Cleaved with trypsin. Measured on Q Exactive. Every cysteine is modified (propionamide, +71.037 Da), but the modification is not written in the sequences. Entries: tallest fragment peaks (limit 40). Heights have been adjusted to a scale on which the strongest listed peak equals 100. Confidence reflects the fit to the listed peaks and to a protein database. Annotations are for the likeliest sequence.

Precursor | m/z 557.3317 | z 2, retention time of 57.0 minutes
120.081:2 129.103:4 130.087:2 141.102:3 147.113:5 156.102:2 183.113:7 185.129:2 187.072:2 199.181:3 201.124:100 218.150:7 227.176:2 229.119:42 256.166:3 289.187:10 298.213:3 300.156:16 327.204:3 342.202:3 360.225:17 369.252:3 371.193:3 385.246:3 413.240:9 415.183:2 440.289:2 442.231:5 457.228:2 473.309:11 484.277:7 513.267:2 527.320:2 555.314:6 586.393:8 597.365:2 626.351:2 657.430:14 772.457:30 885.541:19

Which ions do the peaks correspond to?
201.124 is a2 | 229.119 is b2 | 772.457 is y8 | 885.541 is y9 | 360.225 is y4 | 300.156 is internal LDA | 657.430 is y7 | 473.309 is y5 | 289.187 is y3 | 413.240 is internal LLDA | 586.393 is y6 | 218.150 is y2 | 147.113 is y1 | 129.103 is y1-18 | 342.202 is b3 | 327.204 is internal IAAA | 298.213 is internal ALI | 369.252 is internal ALIA | 256.166 is internal IAA | 199.181 is internal LL-28 | 130.087 is y1-17 | 185.129 is internal AL | 227.176 is internal LL | 187.072 is internal DA | 457.228 is b4

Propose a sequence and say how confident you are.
{"DLLDALIAAAK": "near certain, 99%"}

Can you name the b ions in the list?
b2, b3 and b4.

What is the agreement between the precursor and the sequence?
Theory gives m/z 557.3293; the error is then +4.2 ppm.

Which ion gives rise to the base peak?
The ion observed at m/z 201.124 is a2. It represents the first 2 residues (DL), charge 1+, minus CO.